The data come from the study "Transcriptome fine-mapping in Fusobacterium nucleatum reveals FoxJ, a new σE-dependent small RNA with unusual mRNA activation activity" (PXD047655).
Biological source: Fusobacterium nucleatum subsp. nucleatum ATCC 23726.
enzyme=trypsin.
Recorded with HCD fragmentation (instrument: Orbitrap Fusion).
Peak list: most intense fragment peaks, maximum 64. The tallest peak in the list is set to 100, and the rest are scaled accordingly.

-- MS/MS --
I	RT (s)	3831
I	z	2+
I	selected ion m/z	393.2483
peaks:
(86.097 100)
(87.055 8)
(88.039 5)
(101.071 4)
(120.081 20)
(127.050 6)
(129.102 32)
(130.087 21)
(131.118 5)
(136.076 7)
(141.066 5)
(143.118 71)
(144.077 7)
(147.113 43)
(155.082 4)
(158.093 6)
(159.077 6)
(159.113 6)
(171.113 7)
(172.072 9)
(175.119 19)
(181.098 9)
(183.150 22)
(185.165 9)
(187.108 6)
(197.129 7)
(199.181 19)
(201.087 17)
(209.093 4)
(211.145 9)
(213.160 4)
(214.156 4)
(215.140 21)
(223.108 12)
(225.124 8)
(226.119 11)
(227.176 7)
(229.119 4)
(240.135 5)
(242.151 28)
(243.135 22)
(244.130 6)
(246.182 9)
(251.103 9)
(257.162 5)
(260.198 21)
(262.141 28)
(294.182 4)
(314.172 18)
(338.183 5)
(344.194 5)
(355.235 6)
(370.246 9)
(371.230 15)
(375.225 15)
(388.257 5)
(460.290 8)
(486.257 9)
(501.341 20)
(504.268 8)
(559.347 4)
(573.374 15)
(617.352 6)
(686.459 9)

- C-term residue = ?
  Lysine, written K.

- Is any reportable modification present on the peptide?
  Nope.

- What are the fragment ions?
  y1 at 147.113; y2 at 260.198; y3 at 388.257; y4 at 501.341; b2 at 172.072; y1-H2O at 129.102; y1-NH3 at 130.087; y3-H2O at 370.246; y3-NH3 at 371.230; a1 at 87.055; a2 at 144.077; a3 at 257.162; internal-LLQ at 355.235; imm(L/I) at 86.097; imm(Q) at 101.071

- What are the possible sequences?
  NGLLQLK (99%)

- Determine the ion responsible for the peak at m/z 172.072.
  Ion: b2. m/z: 172.072. Corresponds to the first 2 residues (NG), charge 1+.